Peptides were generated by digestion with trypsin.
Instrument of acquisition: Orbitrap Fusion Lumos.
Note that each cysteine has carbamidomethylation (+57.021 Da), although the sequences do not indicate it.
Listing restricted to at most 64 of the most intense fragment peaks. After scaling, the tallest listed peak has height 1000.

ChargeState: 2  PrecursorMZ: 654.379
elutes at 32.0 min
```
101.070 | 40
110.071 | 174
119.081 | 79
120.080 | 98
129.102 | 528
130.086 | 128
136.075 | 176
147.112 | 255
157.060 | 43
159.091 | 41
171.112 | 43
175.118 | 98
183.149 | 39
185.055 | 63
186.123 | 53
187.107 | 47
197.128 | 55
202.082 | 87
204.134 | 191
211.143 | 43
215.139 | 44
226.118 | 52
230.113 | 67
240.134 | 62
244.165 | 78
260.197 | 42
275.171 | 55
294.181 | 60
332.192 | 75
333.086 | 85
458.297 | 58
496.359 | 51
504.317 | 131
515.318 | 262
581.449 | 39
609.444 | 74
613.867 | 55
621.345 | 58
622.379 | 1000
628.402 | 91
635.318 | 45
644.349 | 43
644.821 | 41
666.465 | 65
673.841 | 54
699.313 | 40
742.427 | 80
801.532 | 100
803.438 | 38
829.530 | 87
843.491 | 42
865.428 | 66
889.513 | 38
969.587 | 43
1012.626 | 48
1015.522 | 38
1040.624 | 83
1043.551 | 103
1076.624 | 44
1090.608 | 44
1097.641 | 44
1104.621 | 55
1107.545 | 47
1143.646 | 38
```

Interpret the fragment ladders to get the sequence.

The precursor sits at m/z 654.379 with charge 2+, so the neutral mass is 1306.743 Da.

y ions in order from the C-terminus, measured from water plus a proton (19.018):
y1 147.112: +128.094 = K
y2 204.134: +57.022 = G
y3 275.171: +71.037 = A
y4 332.192: +57.021 = G
y ion 699.313: +367.121 = a gap of unknown composition
The whole peptide (MH+) lies 608.44 above the last y ion, matching a gap of unknown composition

b series read N-terminus first; origin at a proton (1.007):
b ion 496.359: +495.352 = a gap of unknown composition
b ion 609.444: +113.085 = L/I
b ion 666.465: +57.021 = G
b ion 829.530: +163.065 = Y
b ion 1104.621: +275.091 = possibly M(+15.99) + Q
What remains between the final b ion and the whole peptide (MH+, less water)? 185.12 = possibly G + K

b 829.530 plus y 332.192 differs from the neutral mass plus two protons by 147.04 = M(+15.99)

These steps get as far as <gap 495.352>LGYM[+15.9949]GAGK, leaving the gaps open. L = Leu or Ile.

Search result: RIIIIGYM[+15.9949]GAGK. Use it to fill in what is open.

495.352 Da is RIII, whose residues add up to 495.353.
Calculated mass 1306.743 Da; observed 1306.743 Da.

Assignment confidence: 0.99
Annotated peaks: y1 147.11, y2 204.13, y3 275.17, y4 332.19, y7 699.31, b4 496.36, b5 609.44, b6 666.47, b7 829.53, b10 1104.62, y1-H2O 129.10, y1-NH3 130.09, y2-H2O 186.12, y2-NH3 187.11, y7-CH4SO 635.32, b9-CH4SO 969.59, b10-CH4SO 1040.62, b11-CH4SO 1097.64, a5 581.45, a7 801.53, a10 1076.62, precursor-CH4SO^2 622.38, immonium Y 136.08